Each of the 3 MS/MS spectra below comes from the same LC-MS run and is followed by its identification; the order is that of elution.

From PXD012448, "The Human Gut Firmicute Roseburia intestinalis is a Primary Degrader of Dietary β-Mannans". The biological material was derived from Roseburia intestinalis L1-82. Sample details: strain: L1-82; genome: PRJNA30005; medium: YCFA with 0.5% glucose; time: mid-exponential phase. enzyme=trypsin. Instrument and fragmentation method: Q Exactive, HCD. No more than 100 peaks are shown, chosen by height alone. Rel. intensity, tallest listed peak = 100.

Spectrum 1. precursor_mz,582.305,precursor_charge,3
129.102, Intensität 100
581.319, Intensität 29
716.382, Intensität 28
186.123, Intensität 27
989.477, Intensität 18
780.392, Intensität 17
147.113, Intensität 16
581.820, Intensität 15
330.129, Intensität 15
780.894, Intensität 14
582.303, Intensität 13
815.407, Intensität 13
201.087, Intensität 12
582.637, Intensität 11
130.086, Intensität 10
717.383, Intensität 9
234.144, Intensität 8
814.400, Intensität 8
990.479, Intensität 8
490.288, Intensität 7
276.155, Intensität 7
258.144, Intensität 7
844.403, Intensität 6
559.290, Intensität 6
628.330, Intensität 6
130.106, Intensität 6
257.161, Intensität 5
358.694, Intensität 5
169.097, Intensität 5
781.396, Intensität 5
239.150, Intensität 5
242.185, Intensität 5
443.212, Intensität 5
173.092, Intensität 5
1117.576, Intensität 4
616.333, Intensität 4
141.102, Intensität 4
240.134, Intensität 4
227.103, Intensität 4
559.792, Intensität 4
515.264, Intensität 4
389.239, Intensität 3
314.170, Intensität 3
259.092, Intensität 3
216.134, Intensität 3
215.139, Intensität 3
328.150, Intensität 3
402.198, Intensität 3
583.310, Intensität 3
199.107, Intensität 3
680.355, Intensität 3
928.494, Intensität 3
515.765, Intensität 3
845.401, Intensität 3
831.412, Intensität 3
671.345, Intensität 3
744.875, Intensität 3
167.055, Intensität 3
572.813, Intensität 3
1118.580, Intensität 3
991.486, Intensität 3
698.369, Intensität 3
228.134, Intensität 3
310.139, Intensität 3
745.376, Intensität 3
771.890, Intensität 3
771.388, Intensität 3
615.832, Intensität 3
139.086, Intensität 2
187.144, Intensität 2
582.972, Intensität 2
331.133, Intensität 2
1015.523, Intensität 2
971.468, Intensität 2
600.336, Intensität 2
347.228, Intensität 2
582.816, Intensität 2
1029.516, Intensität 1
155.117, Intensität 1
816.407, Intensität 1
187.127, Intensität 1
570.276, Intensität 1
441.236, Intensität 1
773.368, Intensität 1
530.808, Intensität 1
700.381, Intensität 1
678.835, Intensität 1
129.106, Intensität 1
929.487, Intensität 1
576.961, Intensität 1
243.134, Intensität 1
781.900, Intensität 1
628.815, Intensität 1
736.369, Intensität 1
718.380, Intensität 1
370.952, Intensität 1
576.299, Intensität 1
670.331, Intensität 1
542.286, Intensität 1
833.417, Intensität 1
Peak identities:
129.102: y1-H2O
130.086: y1-NH3
130.106: y1-H2O isotope
147.113: y1
169.097: b2-NH3
173.092: AE-CO internal
186.123: b2
187.127: b2 isotope
187.144: TL-CO internal
199.107: PE-CO internal
201.087: AE internal
215.139: TL internal
227.103: PE internal
239.150: b3-H2O
240.134: b3-NH3
242.185: LK internal
243.134: EL internal
257.161: b3
258.144: y2-H2O
259.092: EE internal
276.155: y2
310.139: PET-H2O internal
328.150: PET internal
330.129: AEE internal
331.133: AEE internal isotope
358.694: y6^2
389.239: y3
402.198: KGTD internal
441.236: PETL internal
443.212: AEEL internal
490.288: y4
515.264: b10^2
515.765: b10^2 isotope
559.290: y10^2
559.792: y10^2 isotope
570.276: PETLE internal
576.299: precursor-H2O^3
582.303: precursor^3
582.637: precursor^3 isotope
582.972: precursor^3 2nd isotope
583.310: precursor^3 3rd isotope
600.336: a6
615.832: y11^2
628.330: b6
671.345: y12-H2O^2
678.835: b13^2
680.355: y12^2
698.369: y6-H2O
716.382: y6
717.383: y6 isotope
718.380: y6 2nd isotope
744.875: y13^2
745.376: y13^2 isotope
771.388: y14-H2O^2
771.890: y14-H2O^2 isotope
780.392: y14^2
780.894: y14^2 isotope
781.396: y14^2 2nd isotope
781.900: y14^2 3rd isotope
831.412: y7
971.468: y9-H2O
989.477: y9
990.479: y9 isotope
991.486: y9 2nd isotope
1029.516: b10
1117.576: y10
1118.580: y10 isotope
Proposed peptide: GKAEELKGTDPETLEK
Match probability: 0.99
Other possibilities: none close
Measured neutral mass: 1743.893 Da

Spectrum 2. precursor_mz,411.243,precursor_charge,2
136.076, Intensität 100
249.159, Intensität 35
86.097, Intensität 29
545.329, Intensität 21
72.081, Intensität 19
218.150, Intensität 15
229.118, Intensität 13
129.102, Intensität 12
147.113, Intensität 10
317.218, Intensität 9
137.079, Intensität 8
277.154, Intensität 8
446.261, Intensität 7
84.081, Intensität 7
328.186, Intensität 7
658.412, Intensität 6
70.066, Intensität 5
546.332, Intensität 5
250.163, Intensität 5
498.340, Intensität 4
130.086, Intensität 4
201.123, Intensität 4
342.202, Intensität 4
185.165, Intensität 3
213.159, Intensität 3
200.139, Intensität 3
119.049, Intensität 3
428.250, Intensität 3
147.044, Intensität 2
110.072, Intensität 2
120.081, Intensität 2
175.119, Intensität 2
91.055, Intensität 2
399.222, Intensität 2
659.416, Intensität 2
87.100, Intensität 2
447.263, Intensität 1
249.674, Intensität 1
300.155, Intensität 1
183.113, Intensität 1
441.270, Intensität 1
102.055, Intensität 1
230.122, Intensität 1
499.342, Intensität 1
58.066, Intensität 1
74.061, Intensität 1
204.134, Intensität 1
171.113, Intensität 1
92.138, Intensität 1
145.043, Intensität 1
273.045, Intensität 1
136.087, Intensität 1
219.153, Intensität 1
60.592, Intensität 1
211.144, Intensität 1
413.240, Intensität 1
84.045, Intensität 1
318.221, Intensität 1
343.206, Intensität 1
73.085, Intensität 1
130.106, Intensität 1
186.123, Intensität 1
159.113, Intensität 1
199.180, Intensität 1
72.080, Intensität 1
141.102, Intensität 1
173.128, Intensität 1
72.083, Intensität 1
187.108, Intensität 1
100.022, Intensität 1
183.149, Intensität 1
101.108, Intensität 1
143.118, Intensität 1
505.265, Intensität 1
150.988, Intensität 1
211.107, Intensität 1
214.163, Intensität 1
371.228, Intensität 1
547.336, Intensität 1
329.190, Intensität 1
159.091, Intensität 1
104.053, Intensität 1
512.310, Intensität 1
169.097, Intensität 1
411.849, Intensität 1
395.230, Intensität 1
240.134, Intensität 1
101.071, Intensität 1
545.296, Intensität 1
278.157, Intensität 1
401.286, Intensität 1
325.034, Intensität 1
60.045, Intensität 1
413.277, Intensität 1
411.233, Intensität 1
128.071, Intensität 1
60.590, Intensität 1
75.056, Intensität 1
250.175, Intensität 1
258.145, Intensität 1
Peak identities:
72.081: V immonium
73.085: V immonium isotope
84.045: E-H2O immonium
84.081: K-NH3 immonium
86.097: L/I immonium
87.100: L/I immonium isotope
101.108: K immonium
102.055: E immonium
129.102: y1-H2O
130.086: y1-NH3
130.106: y1-H2O isotope
136.076: Y immonium
137.079: Y immonium isotope
143.118: VA-CO internal
147.113: y1
171.113: VA internal
185.165: LV-CO internal
200.139: y2-H2O
201.123: y2-NH3
211.107: VE-H2O internal
213.159: LV internal
214.163: LV internal isotope
218.150: y2
219.153: y2 isotope
229.118: VE internal
230.122: VE internal isotope
249.159: a2
250.163: a2 isotope
277.154: b2
278.157: b2 isotope
300.155: EVA internal
317.218: y3
318.221: y3 isotope
328.186: VEV internal
329.190: VEV internal isotope
342.202: LVE internal
343.206: LVE internal isotope
399.222: VEVA internal
428.250: y4-H2O
441.270: LVEV internal
446.261: y4
447.263: y4 isotope
505.265: b4
545.329: y5
546.332: y5 isotope
547.336: y5 2nd isotope
658.412: y6
659.416: y6 isotope
Proposed peptide: YLVEVAK
Match probability: 0.99
Other possibilities: none close
Measured neutral mass: 820.471 Da

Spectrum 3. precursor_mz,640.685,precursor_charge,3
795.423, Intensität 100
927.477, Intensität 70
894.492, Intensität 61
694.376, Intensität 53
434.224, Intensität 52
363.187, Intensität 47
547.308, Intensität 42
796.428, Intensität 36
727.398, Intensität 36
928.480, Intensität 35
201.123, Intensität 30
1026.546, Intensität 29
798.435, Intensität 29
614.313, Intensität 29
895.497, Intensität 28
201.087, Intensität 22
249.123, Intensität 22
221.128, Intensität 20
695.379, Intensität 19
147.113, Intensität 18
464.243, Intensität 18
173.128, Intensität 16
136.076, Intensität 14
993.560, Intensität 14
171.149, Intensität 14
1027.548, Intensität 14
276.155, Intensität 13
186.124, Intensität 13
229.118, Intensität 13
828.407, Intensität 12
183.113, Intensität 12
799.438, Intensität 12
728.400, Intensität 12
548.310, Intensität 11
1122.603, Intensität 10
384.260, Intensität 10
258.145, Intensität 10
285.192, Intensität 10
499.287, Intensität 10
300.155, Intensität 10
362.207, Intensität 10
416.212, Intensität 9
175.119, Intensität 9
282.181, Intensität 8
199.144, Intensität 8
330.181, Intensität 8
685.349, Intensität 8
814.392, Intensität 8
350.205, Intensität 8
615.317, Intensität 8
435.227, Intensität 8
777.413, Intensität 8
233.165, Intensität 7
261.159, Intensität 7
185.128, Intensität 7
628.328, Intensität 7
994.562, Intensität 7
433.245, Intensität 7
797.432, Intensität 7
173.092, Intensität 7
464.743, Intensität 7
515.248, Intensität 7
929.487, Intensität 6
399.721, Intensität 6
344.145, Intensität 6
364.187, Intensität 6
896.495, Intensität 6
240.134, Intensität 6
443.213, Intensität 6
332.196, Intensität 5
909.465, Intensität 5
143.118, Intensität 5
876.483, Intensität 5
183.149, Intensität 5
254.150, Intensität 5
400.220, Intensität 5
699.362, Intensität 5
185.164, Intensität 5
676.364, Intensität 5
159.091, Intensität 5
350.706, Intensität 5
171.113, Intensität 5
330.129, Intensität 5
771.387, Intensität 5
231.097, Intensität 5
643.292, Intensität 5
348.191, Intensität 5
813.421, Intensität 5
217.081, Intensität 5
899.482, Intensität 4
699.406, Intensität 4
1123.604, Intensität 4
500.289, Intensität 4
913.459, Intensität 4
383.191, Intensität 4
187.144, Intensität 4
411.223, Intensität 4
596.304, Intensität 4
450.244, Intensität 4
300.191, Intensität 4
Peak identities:
147.113: y1
171.149: VV-CO internal
173.092: y3-H2O^2
173.128: VT-CO internal
183.113: VT-H2O internal
185.128: IA internal
186.124: GK internal
199.144: VV internal
201.087: AE internal
201.123: VT internal
217.081: SE internal
221.128: TF-CO internal
229.118: DI internal
233.165: FL-CO internal
249.123: TF internal
258.145: y2-H2O
261.159: FL internal
276.155: y2
282.181: VVT-H2O internal
285.192: b3
300.155: DIA internal
300.191: VVT internal
330.129: VDD internal
330.181: VTF-H2O internal
332.196: FLA internal
344.145: DDI internal
348.191: VTF internal
362.207: TFL internal
363.187: y3
364.187: y3 isotope
384.260: b4
399.721: b8^2
400.220: GKVD internal
416.212: y4-H2O
433.245: TFLA internal
434.224: y4
435.227: y4 isotope
443.213: VDDI internal
464.243: b9^2
464.743: b9^2 isotope
499.287: b5
500.289: b5 isotope
547.308: y5
548.310: y5 isotope
596.304: b6-H2O
614.313: b6
615.317: b6 isotope
676.364: y6-H2O
694.376: y6
695.379: y6 isotope
699.406: a7
727.398: b7
728.400: b7 isotope
777.413: y7-H2O
795.423: y7
796.428: y7 isotope
797.432: y7 2nd isotope
798.435: b8
799.438: b8 isotope
876.483: y8-H2O
894.492: y8
895.497: y8 isotope
896.495: y8 2nd isotope
899.482: a9
909.465: b9-H2O
927.477: b9
928.480: b9 isotope
929.487: b9 2nd isotope
993.560: y9
994.562: y9 isotope
1026.546: b10
1027.548: b10 isotope
1122.603: y10
1123.604: y10 isotope
Proposed peptide: VGKVDDIAEVVTFLASEK
Match probability: 0.99
Other possibilities: none close
Measured neutral mass: 1919.033 Da